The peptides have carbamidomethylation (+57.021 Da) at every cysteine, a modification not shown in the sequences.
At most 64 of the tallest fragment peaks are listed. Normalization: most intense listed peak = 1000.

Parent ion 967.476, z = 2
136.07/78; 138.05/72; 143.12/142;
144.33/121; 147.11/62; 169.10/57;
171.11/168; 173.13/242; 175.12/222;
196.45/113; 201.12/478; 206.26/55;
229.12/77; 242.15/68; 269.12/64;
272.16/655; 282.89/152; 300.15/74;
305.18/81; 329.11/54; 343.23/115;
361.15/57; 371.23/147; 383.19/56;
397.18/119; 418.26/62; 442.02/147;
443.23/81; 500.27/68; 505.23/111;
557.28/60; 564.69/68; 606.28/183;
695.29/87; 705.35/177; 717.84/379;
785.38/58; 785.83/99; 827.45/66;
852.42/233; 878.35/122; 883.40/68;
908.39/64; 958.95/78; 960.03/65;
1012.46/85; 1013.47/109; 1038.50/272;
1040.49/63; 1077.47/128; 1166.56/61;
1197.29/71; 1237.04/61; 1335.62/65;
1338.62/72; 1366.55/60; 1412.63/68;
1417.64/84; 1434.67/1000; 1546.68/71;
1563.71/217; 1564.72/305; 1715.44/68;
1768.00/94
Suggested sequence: SIAVEPGNQWFVTGSADR
Confidence: 99%
Molecular formula: C85H128N24O28
Calculated mass: 1932.9330 Da
Matched intensity: 65%
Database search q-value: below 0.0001
Organism: Sparus aurata
Fragment ions: y1 +R at 175.12; y5 at 505.23; y6 +T at 606.28; y7 +V at 705.35; y8 +F at 852.42; y9 +W at 1038.50; y13 at 1434.67; y13^2 at 717.84; y14 +E at 1563.71; b2 +SI at 201.12; b3 +A at 272.16; b4 +V at 371.23; b5 +E at 500.27; y13-NH3 at 1417.64; y14-NH3 at 1546.68; a2 at 173.13; a4 at 343.23; p-NH3^2 at 958.95; AV-CO internal at 143.12; AV internal at 171.11; VE internal at 229.12; PGN internal at 269.12; AVE internal at 300.15; VEPG internal at 383.19; PGNQ internal at 397.18; y14 13C at 1564.72

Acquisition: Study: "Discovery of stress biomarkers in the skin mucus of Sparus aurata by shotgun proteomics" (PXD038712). The sample comes from Sparus aurata. Sample details: material: skin mucus; treatment: repeated net-handling. Digestion protease: trypsin. Instrument = Q Exactive.